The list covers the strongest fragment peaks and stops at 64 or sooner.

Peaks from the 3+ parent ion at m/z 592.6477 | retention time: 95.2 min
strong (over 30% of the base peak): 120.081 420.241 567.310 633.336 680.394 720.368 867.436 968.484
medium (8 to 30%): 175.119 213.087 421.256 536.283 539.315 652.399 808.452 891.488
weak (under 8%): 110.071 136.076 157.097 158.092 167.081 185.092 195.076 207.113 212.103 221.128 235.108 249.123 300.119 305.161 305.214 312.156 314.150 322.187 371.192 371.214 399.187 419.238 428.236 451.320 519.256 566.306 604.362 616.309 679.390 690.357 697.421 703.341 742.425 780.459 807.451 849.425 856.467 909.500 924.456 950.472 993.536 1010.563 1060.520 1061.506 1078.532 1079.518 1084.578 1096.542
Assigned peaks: 175.119: y1, 322.187: y2, 421.256: y3, 536.283: y4, 633.336: y5, 720.368: y6, 867.436: y7, 968.484: y8, 1096.542: y9, 420.241: b1, 567.310: b2, 680.394: b3, 808.452: b4, 909.500: b5, 158.092: y1-NH3, 305.161: y2-NH3, 519.256: y4-NH3, 616.309: y5-NH3, 703.341: y6-NH3, 849.425: y7-H2O, 950.472: y8-H2O, 1078.532: y9-H2O, 1079.518: y9-NH3, 891.488: b5-H2O, 539.315: a2, 652.399: a3, 780.459: a4, 157.097: int(SP-CO), 167.081: int(SP-H2O), 185.092: int(SP), 207.113: int(FS-CO), 213.087: int(PD), 221.128: int(TF-CO), 235.108: int(FS), 249.123: int(TF), 300.119: int(SPD), 312.156: int(PDV), 399.187: int(SPDV), 120.081: Imm-F, 305.214: intact tag
Proposed peptide: [+304.2071]-DFLQTFSPDVFR (99%)
Elemental formula: C77[13C]7H123N17[15N]2O23
Calculated monoisotopic mass: 1774.9215 Da
Error: -0.1 ppm
Share of listed intensity explained: 88%
Bonds covered: 11 of 11
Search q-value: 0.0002
Precursor neutral mass: 1774.921 Da

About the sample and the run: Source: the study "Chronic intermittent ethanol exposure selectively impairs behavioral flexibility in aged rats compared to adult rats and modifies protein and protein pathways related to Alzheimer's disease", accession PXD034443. In terms of species, the sample is from Rattus norvegicus. Peptides were produced with trypsin as the protease. Recorded on Q Exactive HF.